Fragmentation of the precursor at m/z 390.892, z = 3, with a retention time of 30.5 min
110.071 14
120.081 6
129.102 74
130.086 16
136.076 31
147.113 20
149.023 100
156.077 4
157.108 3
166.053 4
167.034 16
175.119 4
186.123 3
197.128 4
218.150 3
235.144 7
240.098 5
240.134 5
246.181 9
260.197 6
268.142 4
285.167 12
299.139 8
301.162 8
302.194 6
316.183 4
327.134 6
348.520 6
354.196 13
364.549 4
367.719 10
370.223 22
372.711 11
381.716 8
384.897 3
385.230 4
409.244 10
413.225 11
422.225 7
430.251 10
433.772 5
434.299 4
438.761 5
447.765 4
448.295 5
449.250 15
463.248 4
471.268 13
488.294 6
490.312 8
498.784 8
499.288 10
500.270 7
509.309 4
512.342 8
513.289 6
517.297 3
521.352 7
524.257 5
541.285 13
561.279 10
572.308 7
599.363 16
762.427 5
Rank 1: GSRLGKYYVK (confidence 99%)
Mods: none
Formula: C54H87N15O14
Monoisotopic mass: 1169.6557 Da
Matched intensity: 34%
Species: Homo sapiens
Measured neutral mass: 1169.654 Da
Order not fixed by the main ion series: G1-R3, L4-G5
Peak labels: 129.102 -> y1-18, 130.086 -> y1-17, 136.076 -> immonium Y, 147.113 -> y1, 246.181 -> y2, 301.162 -> b3, 372.711 -> b7-18^2, 381.716 -> b7^2, 409.244 -> y3, 463.248 -> b8^2, 471.268 -> b5, 572.308 -> y4, 599.363 -> b6, 762.427 -> b7

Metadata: organism=Homo sapiens. Which protease was used? None; the peptides were measured undigested. Acquisition: HCD on Orbitrap Fusion Lumos.